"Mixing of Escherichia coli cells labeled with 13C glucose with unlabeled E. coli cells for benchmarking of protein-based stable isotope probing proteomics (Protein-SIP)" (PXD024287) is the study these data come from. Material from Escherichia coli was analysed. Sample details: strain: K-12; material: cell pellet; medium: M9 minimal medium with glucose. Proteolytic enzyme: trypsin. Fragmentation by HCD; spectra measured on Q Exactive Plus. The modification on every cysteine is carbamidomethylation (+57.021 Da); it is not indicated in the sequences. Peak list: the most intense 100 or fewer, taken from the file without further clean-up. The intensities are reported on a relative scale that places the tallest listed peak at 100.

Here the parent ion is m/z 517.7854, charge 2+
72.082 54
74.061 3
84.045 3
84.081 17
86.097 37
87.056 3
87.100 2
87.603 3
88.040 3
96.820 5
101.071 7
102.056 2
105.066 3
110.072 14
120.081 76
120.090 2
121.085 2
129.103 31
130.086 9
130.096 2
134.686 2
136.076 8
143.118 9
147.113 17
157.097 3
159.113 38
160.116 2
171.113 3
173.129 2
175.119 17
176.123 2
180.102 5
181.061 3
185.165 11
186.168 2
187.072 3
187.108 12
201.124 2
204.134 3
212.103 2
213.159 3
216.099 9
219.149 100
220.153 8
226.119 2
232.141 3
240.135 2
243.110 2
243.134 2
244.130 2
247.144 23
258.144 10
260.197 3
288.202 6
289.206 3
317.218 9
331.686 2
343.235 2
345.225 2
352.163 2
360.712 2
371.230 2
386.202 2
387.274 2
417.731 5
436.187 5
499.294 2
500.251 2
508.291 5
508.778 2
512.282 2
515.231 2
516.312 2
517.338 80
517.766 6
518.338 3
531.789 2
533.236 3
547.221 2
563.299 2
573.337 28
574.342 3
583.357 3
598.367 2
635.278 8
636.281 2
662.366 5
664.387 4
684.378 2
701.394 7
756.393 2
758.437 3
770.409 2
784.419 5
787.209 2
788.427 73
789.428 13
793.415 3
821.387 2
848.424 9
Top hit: FVSQGELVR
ID confidence: firm
Elemental formula: C46H75N13O14 | Theoretical neutral mass: 1033.5556 Da | Mass error: +0.6 ppm | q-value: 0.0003 | Protein: HTH-type transcriptional repressor AllR (allR, P0ACN6) | Organism: Escherichia coli
Interpreted peaks: a2+ = 219.149; Imm-F = 120.081; y7+ = 788.427; Imm-V = 72.082; int(VS-CO) = 159.113; Imm-L/I = 86.097; y5+ = 573.337; b2+ = 247.144; y1+ = 175.119; y7+ M+1 = 789.428; int(VS) = 187.108; int(LV-CO) = 185.165; int(SQ) = 216.099; a2+ M+1 = 220.153; Imm-Q = 101.071; y6+ = 701.394; int(GE) = 187.072; Imm-E-H2O = 84.045; y5+ M+1 = 574.342; int(LV) = 213.159; prec-H2O++ = 508.778; y3+ = 387.274; y7-H2O+ = 770.409; Imm-F M+1 = 121.085; Imm-L/I M+1 = 87.100; y7-NH3++ = 386.202; int(LV-CO) M+1 = 186.168; Imm-E = 102.056; int(VS-CO) M+1 = 160.116; int(EL) = 243.134; y1+ M+1 = 176.123